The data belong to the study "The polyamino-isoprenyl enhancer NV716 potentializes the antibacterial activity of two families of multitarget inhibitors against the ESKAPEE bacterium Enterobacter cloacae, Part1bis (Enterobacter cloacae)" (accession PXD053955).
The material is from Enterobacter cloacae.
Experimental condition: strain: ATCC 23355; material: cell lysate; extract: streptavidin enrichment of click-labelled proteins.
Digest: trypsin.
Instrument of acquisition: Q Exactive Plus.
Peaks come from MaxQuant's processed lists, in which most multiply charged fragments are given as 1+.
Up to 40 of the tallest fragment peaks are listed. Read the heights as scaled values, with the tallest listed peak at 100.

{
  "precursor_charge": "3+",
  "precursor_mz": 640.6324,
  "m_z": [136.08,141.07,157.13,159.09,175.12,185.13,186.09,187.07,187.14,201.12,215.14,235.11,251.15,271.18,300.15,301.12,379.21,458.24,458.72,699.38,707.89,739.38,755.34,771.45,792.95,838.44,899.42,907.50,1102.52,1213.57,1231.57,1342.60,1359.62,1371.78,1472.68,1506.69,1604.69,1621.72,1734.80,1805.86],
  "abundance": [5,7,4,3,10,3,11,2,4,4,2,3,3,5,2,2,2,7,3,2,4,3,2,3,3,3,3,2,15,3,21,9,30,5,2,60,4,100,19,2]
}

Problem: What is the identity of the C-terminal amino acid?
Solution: Arginine [R].

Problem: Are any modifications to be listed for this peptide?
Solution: Yes, it carries carbamidomethylation on C10.

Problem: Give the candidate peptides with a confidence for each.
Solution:
1) GGALDFQEWC[Carbamidomethyl]AARPGER (99%)

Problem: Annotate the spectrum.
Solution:
| m/z | ion |
|---|---|
| 1621.72 | y13+ |
| 1506.69 | y12+ |
| 1359.62 | y11+ |
| 1231.57 | y10+ |
| 1734.80 | y14+ |
| 1102.52 | y9+ |
| 186.09 | b3+ |
| 175.12 | y1+ |
| 1342.60 | y11-NH3+ |
| 458.24 | y4+ |
| 1604.69 | y13-NH3+ |
| 157.13 | AL-CO internal |
| 185.13 | AL internal |
| 458.72 | y8++ |
| 739.38 | y7-NH3+ |
| 159.09 | imm(W) |
| 899.42 | y8-NH3+ |
| 1805.86 | y15+ |
| 187.07 | GE internal |
| 300.15 | ALD internal |